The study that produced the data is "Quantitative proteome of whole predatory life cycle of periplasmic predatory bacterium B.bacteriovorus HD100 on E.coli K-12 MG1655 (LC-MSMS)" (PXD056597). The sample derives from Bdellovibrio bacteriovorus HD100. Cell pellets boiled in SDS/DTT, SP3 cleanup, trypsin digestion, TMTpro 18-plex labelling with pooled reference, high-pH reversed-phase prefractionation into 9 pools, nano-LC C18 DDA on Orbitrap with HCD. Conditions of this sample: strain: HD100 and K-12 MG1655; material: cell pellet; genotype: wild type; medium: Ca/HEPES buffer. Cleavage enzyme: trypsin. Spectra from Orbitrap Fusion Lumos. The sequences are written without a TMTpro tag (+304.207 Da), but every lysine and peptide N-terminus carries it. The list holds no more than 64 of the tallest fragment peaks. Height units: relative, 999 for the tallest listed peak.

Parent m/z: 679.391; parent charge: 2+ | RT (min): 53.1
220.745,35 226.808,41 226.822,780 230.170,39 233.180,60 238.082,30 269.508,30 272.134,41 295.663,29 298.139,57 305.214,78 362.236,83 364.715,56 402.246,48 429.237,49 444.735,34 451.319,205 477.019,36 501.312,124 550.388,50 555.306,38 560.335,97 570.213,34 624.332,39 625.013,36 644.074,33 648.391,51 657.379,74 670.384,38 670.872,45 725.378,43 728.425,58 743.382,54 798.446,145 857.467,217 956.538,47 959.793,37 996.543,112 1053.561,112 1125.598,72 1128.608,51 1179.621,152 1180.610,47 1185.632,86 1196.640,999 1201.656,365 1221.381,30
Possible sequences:
1) GPTPAEVLNR (confidence 0.99)
Modifications: only the fixed ones
Share of listed intensity explained: 26%
Backbone bonds with an ion: 6 of 9
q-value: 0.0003
Protein match: Putative N-acetylneuraminic acid synthetase (neuB, Q6MMF1)
Residues whose order the peaks leave open: P2-T3, L8-R10
Assigned peaks:
857.467  b6
798.446  y7
501.312  y4
996.543  y9
560.335  b3
362.236  b1
305.214  cleaved tag
657.379  b4
728.425  b5
298.139  int PAE
402.246  y3
956.538  b7
670.872  precursor-NH3²⁺
272.134  y2-NH3
624.332  int PAEVLN
670.384  precursor-H2O²⁺